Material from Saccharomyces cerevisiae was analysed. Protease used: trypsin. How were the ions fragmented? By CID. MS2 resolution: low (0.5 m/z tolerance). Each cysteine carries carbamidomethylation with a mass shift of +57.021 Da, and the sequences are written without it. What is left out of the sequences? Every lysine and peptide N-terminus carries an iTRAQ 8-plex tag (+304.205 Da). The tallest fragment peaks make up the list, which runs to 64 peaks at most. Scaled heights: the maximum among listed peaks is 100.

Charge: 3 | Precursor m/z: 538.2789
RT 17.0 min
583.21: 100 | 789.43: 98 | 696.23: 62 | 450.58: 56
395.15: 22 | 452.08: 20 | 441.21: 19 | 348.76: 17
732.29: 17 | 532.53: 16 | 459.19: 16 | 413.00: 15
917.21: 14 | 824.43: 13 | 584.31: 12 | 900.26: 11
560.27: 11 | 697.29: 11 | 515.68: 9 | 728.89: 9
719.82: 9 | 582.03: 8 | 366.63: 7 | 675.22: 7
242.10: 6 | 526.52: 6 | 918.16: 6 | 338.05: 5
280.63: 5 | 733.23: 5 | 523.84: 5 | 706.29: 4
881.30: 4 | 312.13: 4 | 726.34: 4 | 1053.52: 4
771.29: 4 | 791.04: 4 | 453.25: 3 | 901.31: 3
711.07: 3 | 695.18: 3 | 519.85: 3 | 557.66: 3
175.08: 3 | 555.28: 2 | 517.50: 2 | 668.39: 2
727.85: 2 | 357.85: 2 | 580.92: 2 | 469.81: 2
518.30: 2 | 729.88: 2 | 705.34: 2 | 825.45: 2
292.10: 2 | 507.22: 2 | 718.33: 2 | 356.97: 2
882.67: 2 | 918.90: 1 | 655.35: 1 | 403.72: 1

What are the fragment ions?
583.21: b2+, 789.43: y7+, 696.23: b3+, 450.58: y8-H2O++ or y8-NH3++, 395.15: y7++ or y3-H2O+, 452.08: b1+, 441.21: b5++, 348.76: b3++, 732.29: y6+, 532.53: precursor-H2O+++, 459.19: y8++, 413.00: y3+, 917.21: y8+, 824.43: b4+, 584.31: b2+ 13C, 900.26: y8-NH3+, 560.27: y4+, 697.29: b3+ 13C, 515.68: y9++, 719.82: b10++, 366.63: y6++, 675.22: y5+, 918.16: y8+ 13C, 338.05: y5++, 280.63: y4++, 733.23: y6+ 13C, 881.30: b5+, 312.13: y2+, 1053.52: b7+, 771.29: y7-H2O+, 453.25: b1+ 13C, 901.31: y8-NH3+ 13C, 175.08: y1+, 555.28: a2+, 668.39: a3+, 825.45: b4+ 13C

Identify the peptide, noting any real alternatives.
FMIQGGDFTHR - very strong, 99%

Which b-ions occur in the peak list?
b1, b2, b3, b4, b5, b7 and b10.

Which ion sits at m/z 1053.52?
That's b7+ at m/z 1053.52, in other words the first 7 residues (FMIQGGD), charge 1+.

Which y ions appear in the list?
y1, y2, y3, y4, y5, y6, y7, y8 and y9.

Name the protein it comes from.
Peptidyl-prolyl cis-trans isomerase D (CPR5, P35176), residues 91 to 101.